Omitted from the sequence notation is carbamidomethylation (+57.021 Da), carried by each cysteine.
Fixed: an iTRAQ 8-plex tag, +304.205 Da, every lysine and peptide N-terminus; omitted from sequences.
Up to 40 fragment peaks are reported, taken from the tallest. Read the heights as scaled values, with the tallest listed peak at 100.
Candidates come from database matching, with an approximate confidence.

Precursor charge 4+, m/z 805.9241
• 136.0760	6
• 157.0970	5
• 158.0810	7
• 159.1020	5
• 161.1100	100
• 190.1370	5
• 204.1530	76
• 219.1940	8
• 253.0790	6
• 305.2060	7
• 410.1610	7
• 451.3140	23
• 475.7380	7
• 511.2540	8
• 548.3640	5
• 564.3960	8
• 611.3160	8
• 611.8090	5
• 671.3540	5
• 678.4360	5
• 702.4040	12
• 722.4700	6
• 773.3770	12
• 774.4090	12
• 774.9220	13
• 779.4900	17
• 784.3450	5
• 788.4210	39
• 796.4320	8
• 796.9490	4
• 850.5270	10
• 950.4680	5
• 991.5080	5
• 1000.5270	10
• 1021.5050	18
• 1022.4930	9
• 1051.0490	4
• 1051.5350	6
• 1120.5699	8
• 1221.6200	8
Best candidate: TATADEGAVTPETETGSVYSVAGGTIK, probability 90%
Modifications: only the fixed ones | Monoisotopic mass: 3219.6608 Da | Precursor mass error: +2.0 ppm | Share of listed intensity explained: 25% | Bonds covered: 9 of 26 | Organism: Phaeodactylum tricornutum | Residues whose order the peaks leave open: T1-G7, P11-V21, G24-T25
What each peak is:
y1: 451.3140
y2: 564.3960
y4: 722.4700
y5: 779.4900
y6: 850.5270
y17++: 1000.5270
y18++: 1051.0490
b7: 950.4680
b8: 1021.5050
b9: 1120.5699
b10: 1221.6200
y17-H2O++: 991.5080
imm. Y: 136.0760

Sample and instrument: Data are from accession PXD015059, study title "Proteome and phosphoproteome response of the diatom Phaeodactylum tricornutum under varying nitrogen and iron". Species sampled: Phaeodactylum tricornutum. The protease used was trypsin. MS used: LTQ Orbitrap Velos.